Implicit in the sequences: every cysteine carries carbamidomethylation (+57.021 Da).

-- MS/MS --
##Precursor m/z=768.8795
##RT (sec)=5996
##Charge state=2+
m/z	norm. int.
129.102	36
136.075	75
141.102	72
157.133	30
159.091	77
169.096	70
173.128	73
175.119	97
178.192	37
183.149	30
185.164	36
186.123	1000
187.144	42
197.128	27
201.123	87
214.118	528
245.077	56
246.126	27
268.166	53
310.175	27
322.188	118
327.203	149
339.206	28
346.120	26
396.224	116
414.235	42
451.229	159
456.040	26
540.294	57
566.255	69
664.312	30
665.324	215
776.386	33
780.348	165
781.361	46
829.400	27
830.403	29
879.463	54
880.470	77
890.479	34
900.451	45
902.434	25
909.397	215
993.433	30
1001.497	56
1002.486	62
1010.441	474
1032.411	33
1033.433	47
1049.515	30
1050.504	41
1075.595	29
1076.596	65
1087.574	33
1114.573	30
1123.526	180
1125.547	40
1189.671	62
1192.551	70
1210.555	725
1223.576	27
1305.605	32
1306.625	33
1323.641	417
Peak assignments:
175.119 → y1 +R
322.188 → y2 +F
451.229 → y3 +E
566.255 → y4 +D
665.324 → y5 +V
780.348 → y6 +D
909.397 → y7 +E
1010.441 → y8 +T
1123.526 → y9 +L
1210.555 → y10 +S
1323.641 → y11 +I
214.118 → b2 +NV
327.203 → b3 +I
414.235 → b4 +S
1192.551 → y10-H2O
1306.625 → y11-NH3
310.175 → b3-NH3
396.224 → b4-H2O
186.123 → a2
173.128 → internal-IS-CO
201.123 → internal-IS
245.077 → internal-ED
Candidates:
1) NVISLTEDVDEFR [very high]
Calculated monoisotopic mass: 1535.7468 Da; Precursor mass error: -1.5 ppm; Matched intensity: 74%; Bond coverage: 11 of 12; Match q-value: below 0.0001; From protein: Integrin beta-4 (ITGB4, P16144); Position in protein: 205-217; Protein's organism: Homo sapiens; Residues the ladder does not order: N1-V2
Looks chimeric with: ALAFHPIEPVLITASEDHTLK (3+), giving b5 540.294, y7 829.400, b10 1075.595, y10 1114.573

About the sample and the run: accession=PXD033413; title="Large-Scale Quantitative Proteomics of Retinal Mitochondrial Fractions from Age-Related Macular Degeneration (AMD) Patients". Material from Homo sapiens was analysed. The sample: material: retinal pigment epithelium, organelle-enriched fraction; clinical group: no AMD (Minnesota Grading System stage 1). The protease used was trypsin. The experiment used Orbitrap Fusion Lumos as its mass spectrometer.